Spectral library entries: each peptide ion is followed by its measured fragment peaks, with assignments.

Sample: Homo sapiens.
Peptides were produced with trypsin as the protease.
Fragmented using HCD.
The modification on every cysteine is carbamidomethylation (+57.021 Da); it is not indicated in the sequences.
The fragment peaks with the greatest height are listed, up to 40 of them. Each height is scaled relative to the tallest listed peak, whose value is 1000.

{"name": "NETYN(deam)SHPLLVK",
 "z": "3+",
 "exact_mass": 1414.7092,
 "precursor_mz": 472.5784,
 "peakList": {"110.072": [295, "imm(H)"],"129.103": [474, "y1-H2O"],"130.087": [390, "y1-NH3"],"136.076": [486, "imm(Y)"],"147.114": [448, "y1"],"157.062": 148,"175.072": [160, "int. N(deam)S-CO"],"181.062": 145,"183.150": [156, "int. PL-CO"],"185.057": [134, "int. N(deam)S-H2O"],"199.072": 223,"203.067": [118, "int. N(deam)S"],"211.145": [261, "int. PL"],"216.099": [343, "a2"],"225.100": [271, "int. SH"],"226.083": [270, "b2-H2O"],"237.124": 648,"244.094": [164, "b2"],"246.183": [197, "y2"],"285.206": [132, "y5++"],"298.141": 203,"311.089": 234,"324.230": [385, "int. PLL"],"340.127": [126, "int. N(deam)SH"],"353.735": [150, "y6++"],"359.267": [159, "y3"],"386.136": 191,"388.293": 114,"395.302": 133,"397.252": [237, "y7++"],"423.299": [170, "int. PLLV"],"454.766": [427, "y8++"],"517.337": 243,"569.405": [1000, "y5"],"630.422": 457,"663.349": 196,"743.506": 195,"762.419": 195,"793.496": [162, "y7"],"908.525": [380, "y8"]}}
ID confidence: 0.99

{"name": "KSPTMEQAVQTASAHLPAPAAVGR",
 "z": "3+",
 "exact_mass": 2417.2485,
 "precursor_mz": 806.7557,
 "peakList": {"110.072": [89, "imm(H)"],"120.081": 19,"129.102": 80,"136.076": 39,"171.113": [22, "int. AV"],"175.118": [18, "y1"],"199.108": [28, "b2-NH3"],"223.155": [22, "int. HL-CO"],"251.150": [31, "int. HL"],"405.231": 39,"408.224": [19, "int. PAPAA"],"459.188": [19, "int. PTME"],"464.286": 19,"486.763": 39,"570.336": [74, "y6"],"611.356": 28,"641.372": [22, "y7"],"676.815": 33,"712.403": 53,"721.403": [18, "y8-NH3"],"735.385": 20,"738.424": [1000, "y8"],"757.351": 18,"770.383": 43,"773.429": [20, "y16++"],"784.379": [59, "b15++"],"809.450": 29,"826.925": 19,"841.421": 21,"851.508": [118, "y9"],"937.996": 20,"972.475": [28, "b9"],"988.567": [82, "y10"],"1059.611": [22, "y11"],"1102.072": [24, "y22++"],"1146.638": [41, "y12"],"1217.667": [21, "y13"],"1412.682": [23, "b14-H2O"],"1413.669": [21, "b14-NH3"],"1430.693": [60, "b14"]}}
ID confidence: 0.99

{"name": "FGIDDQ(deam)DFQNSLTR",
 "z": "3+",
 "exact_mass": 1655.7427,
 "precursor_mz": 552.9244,
 "peakList": {"120.081": [1000, "imm(F)"],"129.103": 50,"143.119": 37,"175.120": [141, "y1"],"205.098": [78, "b2"],"231.062": [60, "int. DD"],"235.108": 58,"245.076": [46, "int. DQ(deam)"],"259.142": [56, "y2-NH3"],"276.136": [53, "int. FQ"],"276.168": [186, "y2"],"286.140": [30, "int. GID"],"318.182": [39, "b3"],"342.178": 32,"350.692": [72, "y6-H2O++"],"360.105": [70, "int. DDQ(deam)"],"389.252": [190, "y3"],"433.209": [134, "b4"],"454.974": 30,"457.123": 43,"475.133": [81, "int. DDQ(deam)D"],"476.285": [360, "y4"],"530.225": [50, "b5-H2O"],"548.238": [96, "b5"],"572.318": [59, "y5-H2O"],"573.302": [177, "y5-NH3"],"590.328": [759, "y5"],"659.269": [36, "b6-H2O"],"677.280": [45, "b6"],"679.219": 40,"683.347": 30,"684.336": 95,"700.381": [33, "y6-H2O"],"701.361": [293, "y6-NH3"],"718.387": [258, "y6"],"774.295": [60, "b7-H2O"],"792.308": [304, "b7"],"848.435": [38, "y7-NH3"],"865.459": [40, "y7"],"980.487": [31, "y8"]}}
ID confidence: 0.99